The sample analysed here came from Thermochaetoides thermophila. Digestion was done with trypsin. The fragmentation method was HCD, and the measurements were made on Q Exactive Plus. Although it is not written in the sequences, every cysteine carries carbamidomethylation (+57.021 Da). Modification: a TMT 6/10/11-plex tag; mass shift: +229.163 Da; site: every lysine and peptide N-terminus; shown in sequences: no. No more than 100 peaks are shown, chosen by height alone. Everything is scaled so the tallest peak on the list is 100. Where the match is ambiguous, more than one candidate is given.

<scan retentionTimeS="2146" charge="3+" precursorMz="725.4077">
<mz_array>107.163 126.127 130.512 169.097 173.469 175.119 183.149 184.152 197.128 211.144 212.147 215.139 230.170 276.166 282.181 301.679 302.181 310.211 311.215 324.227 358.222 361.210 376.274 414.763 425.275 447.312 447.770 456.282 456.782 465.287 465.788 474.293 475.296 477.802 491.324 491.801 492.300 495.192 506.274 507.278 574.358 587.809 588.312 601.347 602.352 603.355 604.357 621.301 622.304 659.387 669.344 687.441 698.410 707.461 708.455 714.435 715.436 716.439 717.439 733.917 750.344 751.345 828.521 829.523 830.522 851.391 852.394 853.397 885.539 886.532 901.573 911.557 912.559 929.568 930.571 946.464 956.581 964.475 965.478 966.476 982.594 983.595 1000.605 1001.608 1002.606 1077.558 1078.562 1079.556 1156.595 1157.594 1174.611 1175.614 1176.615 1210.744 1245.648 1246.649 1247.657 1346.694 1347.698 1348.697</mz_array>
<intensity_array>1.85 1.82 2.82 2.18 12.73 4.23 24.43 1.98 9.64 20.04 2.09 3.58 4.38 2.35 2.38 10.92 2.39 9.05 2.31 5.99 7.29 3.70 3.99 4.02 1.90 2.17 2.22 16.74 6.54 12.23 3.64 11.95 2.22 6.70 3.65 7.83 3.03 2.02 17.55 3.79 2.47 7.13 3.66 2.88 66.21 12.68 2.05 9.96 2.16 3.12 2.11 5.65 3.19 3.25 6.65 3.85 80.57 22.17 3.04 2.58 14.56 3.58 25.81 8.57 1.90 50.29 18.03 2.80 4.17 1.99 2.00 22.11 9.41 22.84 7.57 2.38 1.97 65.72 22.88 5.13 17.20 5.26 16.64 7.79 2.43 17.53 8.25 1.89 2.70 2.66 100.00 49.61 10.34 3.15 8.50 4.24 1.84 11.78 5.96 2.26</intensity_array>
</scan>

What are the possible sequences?
MLQLLTAPIITEDMVTR
Confidence: 99%

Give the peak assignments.
175.119 -> y1; 276.166 -> y2; 506.274 -> y4; 621.301 -> y5; 750.344 -> y6; 851.391 -> y7; 964.475 -> y8; 1077.558 -> y9; 1174.611 -> y10; 587.809 -> y10^2+; 1245.648 -> y11; 1346.694 -> y12; 361.210 -> b1; 474.293 -> b2; 602.352 -> b3; 715.436 -> b4; 828.521 -> b5; 929.568 -> b6; 1000.605 -> b7; 1210.744 -> b9; 946.464 -> y8-H2O; 1156.595 -> y10-H2O; 456.282 -> b2-H2O; 698.410 -> b4-NH3; 911.557 -> b6-H2O; 982.594 -> b7-H2O; 574.358 -> a3; 687.441 -> a4; 901.573 -> a6; 169.097 -> internal AP; 183.149 -> internal PI-CO; 197.128 -> internal LT-H2O; 211.144 -> internal PI; 215.139 -> internal LT; 282.181 -> internal API; 324.227 -> internal PII; 425.275 -> internal PIIT; 669.344 -> internal PIITED; 230.170 -> intact tag; 126.127 -> reporter ion; 184.152 -> internal PI-CO 13C; 212.147 -> internal PI 13C; 475.296 -> b2 13C; 507.278 -> y4 13C; 588.312 -> y10^2+ 13C; 603.355 -> b3 13C; 604.357 -> b3 13C2; 622.304 -> y5 13C; 716.439 -> b4 13C; 717.439 -> b4 13C2; 751.345 -> y6 13C; 829.523 -> b5 13C; 830.522 -> b5 13C2; 852.394 -> y7 13C; 853.397 -> y7 13C2; 912.559 -> b6-H2O 13C; 930.571 -> b6 13C; 965.478 -> y8 13C; 966.476 -> y8 13C2; 983.595 -> b7-H2O 13C; 1001.608 -> b7 13C; 1002.606 -> b7 13C2; 1078.562 -> y9 13C; 1157.594 -> y10-H2O 13C; 1175.614 -> y10 13C; 1176.615 -> y10 13C2; 1246.649 -> y11 13C; 1247.657 -> y11 13C2; 1347.698 -> y12 13C; 1348.697 -> y12 13C2

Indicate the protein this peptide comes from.
Protein kinase domain-containing protein (CTHT_0036940, G0S7N3, Chaetomium thermophilum), residues 178 to 194.

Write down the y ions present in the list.
y1, y2, y4, y5, y6, y7, y8, y9, y10, y11 and y12.